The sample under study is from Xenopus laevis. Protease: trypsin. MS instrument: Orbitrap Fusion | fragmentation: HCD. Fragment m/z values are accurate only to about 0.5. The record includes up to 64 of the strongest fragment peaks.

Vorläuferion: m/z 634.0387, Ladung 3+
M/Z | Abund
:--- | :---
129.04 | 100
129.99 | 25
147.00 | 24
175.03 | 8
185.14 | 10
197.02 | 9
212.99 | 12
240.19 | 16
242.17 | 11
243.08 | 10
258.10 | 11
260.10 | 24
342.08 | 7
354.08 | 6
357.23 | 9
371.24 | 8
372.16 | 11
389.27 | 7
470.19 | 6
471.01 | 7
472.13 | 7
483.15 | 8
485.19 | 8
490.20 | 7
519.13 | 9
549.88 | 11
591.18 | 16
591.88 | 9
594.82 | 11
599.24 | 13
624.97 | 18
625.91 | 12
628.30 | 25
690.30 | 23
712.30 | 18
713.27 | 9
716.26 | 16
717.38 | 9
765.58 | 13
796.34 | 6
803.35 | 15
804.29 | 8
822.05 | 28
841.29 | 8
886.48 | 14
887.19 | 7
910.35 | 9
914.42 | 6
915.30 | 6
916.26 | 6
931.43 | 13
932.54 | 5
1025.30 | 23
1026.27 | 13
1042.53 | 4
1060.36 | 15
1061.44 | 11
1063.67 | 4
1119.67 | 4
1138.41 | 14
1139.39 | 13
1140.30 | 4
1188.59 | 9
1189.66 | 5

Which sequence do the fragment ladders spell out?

The precursor at m/z 634.0387 with charge 3+ has a neutral mass of 1899.094 Da.

y-ion ladder, read starting at the C-terminus, from H2O plus a proton (19.018):
y1 147.00: +127.98 = K/Q
y2 260.10: +113.10 = L/I
y3 389.27: +129.17 = E
y4 490.20: +100.93 = T
y5 591.18: +100.98 = T
y6 690.30: +99.12 = V
y7 803.35: +113.05 = L/I
y8 931.43: +128.08 = K/Q
y9 1060.36: +128.93 = E
y10 1188.59: +128.23 = K/Q
The whole peptide (MH+) lies 711.51 above the last y ion, matching an unassigned stretch

b ladder, read from the N-terminal end, beginning with a proton (1.007):
b2 258.10: +257.09 = a gap that fits A + W, or E + K/Q, or R + T (order open)
b(n) 599.24: +341.14 = an unassigned stretch
b(n) 712.30: +113.06 = L/I

The steps fix <gap 257.09><gap 341.14>L(K/Q)E(K/Q)LVTTEL(K/Q), where a mass stands for residues that they leave open. L is written for L/I.

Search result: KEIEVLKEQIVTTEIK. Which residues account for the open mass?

KE accounts for the 257.09 gap (calc. 257.138).
IEV accounts for the 341.14 gap (calc. 341.195).
Whole peptide: calculated 1899.093 Da, measured 1899.094.

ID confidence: 99%
Peak labels: 129.04 y1-H2O; 147.00 y1; 258.10 b2; 260.10 y2; 354.08 b3-NH3; 372.16 y3-NH3; 389.27 y3; 483.15 b4-NH3; 485.19 b8++; 490.20 y4; 591.18 y5; 594.82 y10++; 599.24 b5; 628.30 precursor-H2O+++; 690.30 y6; 712.30 b6; 713.27 b6 M+1; 765.58 y13++; 803.35 y7; 804.29 y7 M+1; 822.05 y14++; 886.48 y15++; 914.42 y8-NH3; 931.43 y8; 932.54 y8 M+1; 1042.53 y9-H2O; 1060.36 y9; 1061.44 y9 M+1; 1188.59 y10; 1189.66 y10 M+1